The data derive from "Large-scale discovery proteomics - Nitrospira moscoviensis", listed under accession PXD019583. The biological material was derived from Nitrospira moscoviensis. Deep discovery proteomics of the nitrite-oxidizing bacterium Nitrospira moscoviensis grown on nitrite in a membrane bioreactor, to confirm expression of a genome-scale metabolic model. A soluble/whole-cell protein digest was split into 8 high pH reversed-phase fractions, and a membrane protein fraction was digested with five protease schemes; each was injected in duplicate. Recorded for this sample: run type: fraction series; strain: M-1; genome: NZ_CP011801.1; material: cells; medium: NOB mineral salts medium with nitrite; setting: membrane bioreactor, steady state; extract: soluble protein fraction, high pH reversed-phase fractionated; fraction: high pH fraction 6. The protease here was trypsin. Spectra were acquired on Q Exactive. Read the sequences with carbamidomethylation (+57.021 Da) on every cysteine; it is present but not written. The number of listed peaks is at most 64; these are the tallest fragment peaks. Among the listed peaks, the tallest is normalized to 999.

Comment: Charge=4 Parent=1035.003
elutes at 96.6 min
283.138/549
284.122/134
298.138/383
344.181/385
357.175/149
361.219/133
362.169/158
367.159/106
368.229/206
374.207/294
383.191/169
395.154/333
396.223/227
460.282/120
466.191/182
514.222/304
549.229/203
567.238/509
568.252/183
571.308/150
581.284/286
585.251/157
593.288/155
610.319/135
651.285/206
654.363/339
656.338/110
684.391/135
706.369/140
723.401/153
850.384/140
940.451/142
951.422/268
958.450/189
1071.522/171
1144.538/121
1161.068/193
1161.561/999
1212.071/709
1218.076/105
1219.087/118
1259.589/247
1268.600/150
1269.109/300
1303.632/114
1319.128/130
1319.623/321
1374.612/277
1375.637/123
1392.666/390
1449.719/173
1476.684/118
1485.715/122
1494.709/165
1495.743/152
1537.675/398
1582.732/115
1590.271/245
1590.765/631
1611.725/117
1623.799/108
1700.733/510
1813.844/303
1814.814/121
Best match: EGPEATPYLPNAIFTTNPFVRPDDYGIPITAQHHDDK
Match probability: 90%
Elemental formula: C187H274N48O59
Share of listed intensity explained: 56%
Bond coverage: 14 of 36
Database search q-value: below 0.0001
Protein match: Putative Nitrite oxidoreductase, alpha subunit (NITMOv2_4538, A0A0K2GJY5)
Location: 845-881
Measured neutral mass: 4135.983 Da
Fragment matches: 283.14 is int. PNA | 284.12 is b3 | 298.14 is int. PEA | 362.17 is int. TPY | 374.21 is int. PYL | 395.15 is b4-H2O | 396.22 is int. LPNA | 466.19 is b5-H2O | 514.22 is y4 | 567.24 is b6-H2O | 581.28 is y10²⁺ | 585.25 is b6 | 651.29 is y5 | 656.34 is int. PYLPNA | 850.38 is y7 | 940.45 is b9-H2O | 951.42 is y8 | 958.45 is b9 | 1144.54 is y10-NH3 | 1161.07 is y20²⁺ | 1161.56 is y10 | 1218.08 is y21²⁺ | 1259.59 is y22-H2O²⁺ | 1268.60 is y22²⁺ | 1269.11 is y22²⁺ iso1 | 1319.13 is y23²⁺ | 1319.62 is y23²⁺ iso1 | 1392.67 is y24²⁺ | 1494.71 is y13 | 1590.27 is y28²⁺ | 1590.77 is y28²⁺ iso1